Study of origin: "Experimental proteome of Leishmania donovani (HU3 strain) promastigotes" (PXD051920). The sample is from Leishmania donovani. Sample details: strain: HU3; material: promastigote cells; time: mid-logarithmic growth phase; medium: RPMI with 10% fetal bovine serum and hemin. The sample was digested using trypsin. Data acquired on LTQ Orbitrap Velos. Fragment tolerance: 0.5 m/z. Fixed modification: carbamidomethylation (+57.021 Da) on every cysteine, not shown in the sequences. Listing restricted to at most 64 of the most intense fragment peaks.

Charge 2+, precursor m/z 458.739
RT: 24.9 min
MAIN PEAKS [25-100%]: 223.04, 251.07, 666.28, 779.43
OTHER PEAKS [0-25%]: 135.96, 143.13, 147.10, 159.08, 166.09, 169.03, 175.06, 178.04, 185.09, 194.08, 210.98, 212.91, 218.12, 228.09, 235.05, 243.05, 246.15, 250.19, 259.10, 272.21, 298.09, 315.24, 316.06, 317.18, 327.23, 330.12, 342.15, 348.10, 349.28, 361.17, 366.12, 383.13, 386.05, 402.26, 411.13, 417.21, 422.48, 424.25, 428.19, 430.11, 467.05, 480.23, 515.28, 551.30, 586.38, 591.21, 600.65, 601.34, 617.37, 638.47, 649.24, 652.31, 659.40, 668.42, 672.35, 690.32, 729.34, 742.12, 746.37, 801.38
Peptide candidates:
#1 HIDAYAAR - 99%
Chemical formula: C40H61N13O12; Calculated monoisotopic mass: 915.4563 Da; Intensity explained: 59%; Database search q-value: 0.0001; Measured neutral mass: 915.463 Da
Interpreted peaks: Y immonium 135.96, y1 175.06, a2 223.04, y2-18 228.09, y2 246.15, b2 251.07, y3 317.18, b3-18 348.10, b3 366.12, y4 480.23, y5 551.30, y6-17 649.24, y6 666.28, y7 779.43